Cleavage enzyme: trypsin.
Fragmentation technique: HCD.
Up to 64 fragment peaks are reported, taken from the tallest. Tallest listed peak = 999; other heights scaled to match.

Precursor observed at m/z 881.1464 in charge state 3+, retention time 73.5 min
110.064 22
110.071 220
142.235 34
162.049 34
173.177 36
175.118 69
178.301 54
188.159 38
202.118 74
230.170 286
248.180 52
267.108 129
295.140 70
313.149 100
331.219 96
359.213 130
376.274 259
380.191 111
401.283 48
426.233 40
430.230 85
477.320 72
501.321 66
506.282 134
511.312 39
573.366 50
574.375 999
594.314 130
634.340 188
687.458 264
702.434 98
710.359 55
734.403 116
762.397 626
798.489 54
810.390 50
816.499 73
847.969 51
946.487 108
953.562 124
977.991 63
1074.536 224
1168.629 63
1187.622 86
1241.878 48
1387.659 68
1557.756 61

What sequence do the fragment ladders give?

The uncharged mass of the precursor at m/z 881.1464 (3+) is 2640.417 Da.

The y series goes from the C-terminus, and its starting value is water plus a proton (19.018):
y1 376.274: +357.256 = K(+229.16)
y2 477.320: +101.046 = T
y3 574.375: +97.055 = P
y4 687.458: +113.083 = L/I
y5 816.499: +129.041 = E
y6 953.562: +137.063 = H
MH+ - last y ion: 1687.86 = a gap, not read here

The b ladder begins at 1.007 (a proton) and is read from the N-terminus:
b1 359.213: +358.206 = E with the terminal +229.16
b2 506.282: +147.069 = F
b3 634.340: +128.058 = Q
b4 762.397: +128.057 = Q
b6 946.487: +184.090 = a gap that may be P + S (this step gives no order)
b7 1074.536: +128.049 = Q
b8 1187.622: +113.086 = L/I

Given the precursor mass, the b ion at 1187.622 and the y ion at 953.562 break bonds that are 501.25 apart: a gap, not read here

Combined: [+229.1629]-EFQQ(184.090 Da)QL(501.25 Da)HELPTK[+229.1629]. These steps give only the mass of each gap. L is written for L/I.

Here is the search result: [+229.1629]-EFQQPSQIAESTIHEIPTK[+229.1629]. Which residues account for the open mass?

PS accounts for the 184.090 gap (calc. 184.085).
AESTI accounts for the 501.25 gap (calc. 501.243).
The whole peptide comes to 2640.416 Da, against 2640.417 measured.

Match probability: 99%
Peaks accounted for:
ion	m/z
y1	376.27
y2	477.32
y3	574.38
y4	687.46
y5	816.50
y6	953.56
b1	359.21
b2	506.28
b3	634.34
b4	762.40
b6	946.49
b7	1074.54
b8	1187.62
b15++	977.99
y5-H2O	798.49
b12-H2O	1557.76
a1	331.22
a4	734.40
internal HE	267.11
internal QPS-H2O	295.14
internal QPS	313.15
internal IHE	380.19
internal PSQI	426.23
imm. H	110.07
cleaved tag	230.17